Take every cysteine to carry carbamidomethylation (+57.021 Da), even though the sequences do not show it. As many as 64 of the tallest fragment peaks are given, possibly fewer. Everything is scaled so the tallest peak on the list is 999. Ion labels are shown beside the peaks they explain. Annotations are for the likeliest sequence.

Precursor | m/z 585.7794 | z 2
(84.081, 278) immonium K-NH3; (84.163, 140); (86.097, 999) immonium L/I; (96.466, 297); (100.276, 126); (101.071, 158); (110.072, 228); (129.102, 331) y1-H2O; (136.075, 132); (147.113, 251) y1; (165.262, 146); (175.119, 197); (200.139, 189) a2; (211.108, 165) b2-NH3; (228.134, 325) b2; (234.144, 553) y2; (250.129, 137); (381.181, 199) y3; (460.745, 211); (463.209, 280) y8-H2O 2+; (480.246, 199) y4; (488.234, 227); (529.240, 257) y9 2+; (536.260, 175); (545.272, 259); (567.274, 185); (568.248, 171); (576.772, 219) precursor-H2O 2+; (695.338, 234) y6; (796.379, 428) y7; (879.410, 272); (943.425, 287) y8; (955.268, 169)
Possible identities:
* LNM[Oxidation]TNTVM[Oxidation]SK	0.99
PTMs: oxidation on M3 and oxidation on M8; Formula: C46H83N13O18S2; Error: +1.9 ppm; Intensity explained: 62%; Observed mass: 1169.544 Da; Order taken from the database: N5-T6

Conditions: Organisms in this study: Caenorhabditis briggsae and Pristionchus pacificus. The study tests whether the nematode GTSF-1 binds the RNA-dependent RNA polymerase RRF-3, rather than PIWI, across nematode species, and maps the binding domain. Immunoprecipitation with mass spectrometry of GTSF-1 from gravid adult lysates of C. briggsae and P. pacificus was compared with rabbit IgG control pull-downs or gtsf-1 deletion animals, with 4 biological replicates. Experimental condition: material: whole animals (gravid adults); genotype: wild type; treatment: IgG control (rabbit IgG); time: adult; extract: immunoprecipitation. Protease used: trypsin. Fragmentation by HCD; spectra measured on Q Exactive Plus.